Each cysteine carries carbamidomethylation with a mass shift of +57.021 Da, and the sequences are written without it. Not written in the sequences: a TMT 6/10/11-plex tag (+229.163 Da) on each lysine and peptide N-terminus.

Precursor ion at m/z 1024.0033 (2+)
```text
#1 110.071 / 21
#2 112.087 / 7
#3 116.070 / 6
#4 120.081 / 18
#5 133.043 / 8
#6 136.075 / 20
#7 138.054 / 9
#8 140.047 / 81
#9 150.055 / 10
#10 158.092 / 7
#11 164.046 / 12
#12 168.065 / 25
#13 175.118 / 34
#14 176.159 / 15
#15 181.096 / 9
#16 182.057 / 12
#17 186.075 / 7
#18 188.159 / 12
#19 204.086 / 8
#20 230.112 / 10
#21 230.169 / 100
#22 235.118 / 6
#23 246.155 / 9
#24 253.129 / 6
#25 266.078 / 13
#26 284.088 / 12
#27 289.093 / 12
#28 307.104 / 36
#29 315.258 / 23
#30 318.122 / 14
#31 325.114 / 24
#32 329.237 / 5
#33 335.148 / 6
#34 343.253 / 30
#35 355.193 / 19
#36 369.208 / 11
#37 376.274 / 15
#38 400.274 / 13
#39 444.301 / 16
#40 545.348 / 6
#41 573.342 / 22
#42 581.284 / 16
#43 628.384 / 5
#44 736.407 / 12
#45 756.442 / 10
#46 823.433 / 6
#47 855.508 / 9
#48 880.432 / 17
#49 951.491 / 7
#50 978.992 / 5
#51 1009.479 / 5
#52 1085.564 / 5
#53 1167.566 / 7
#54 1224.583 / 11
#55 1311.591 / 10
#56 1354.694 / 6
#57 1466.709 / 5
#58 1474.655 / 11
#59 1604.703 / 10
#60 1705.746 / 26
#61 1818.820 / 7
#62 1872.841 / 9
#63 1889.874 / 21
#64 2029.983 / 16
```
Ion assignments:
112.09	imm R-NH3
120.08	imm F
133.04	imm C(cam)
136.08	imm Y
158.09	y1-NH3
175.12	y1
230.17	tag ion
315.26	a1
318.12	y2-NH3
335.15	y2
343.25	b1
444.30	b2
545.35	a3
573.34	b3
581.28	y4
736.41	b4
823.43	b5
880.43	y7
951.49	b6
1009.48	y8
1167.57	b8
1224.58	b9
1311.59	y11
1466.71	b11
1474.66	y12
Proposed sequence: LTEYSQSEGLEFVCR
Match confidence: 0.99
Elemental formula: C86[13C]4H140N21[15N]O30S
Theoretical neutral mass: 2045.9931 Da
Cleavages seen: 12 of 14
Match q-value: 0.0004
From protein: PARG catalytic Macro domain-containing protein (NEMVEDRAFT_v1g200890, A7RR61)
Position in protein: 104-118
Precursor neutral mass: 2045.992 Da

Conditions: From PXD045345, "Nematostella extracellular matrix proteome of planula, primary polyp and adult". Organism of origin: Nematostella vectensis. Conditions of this sample: material: decellularized mesoglea (extracellular matrix). Protease: trypsin. These spectra were measured on Q Exactive.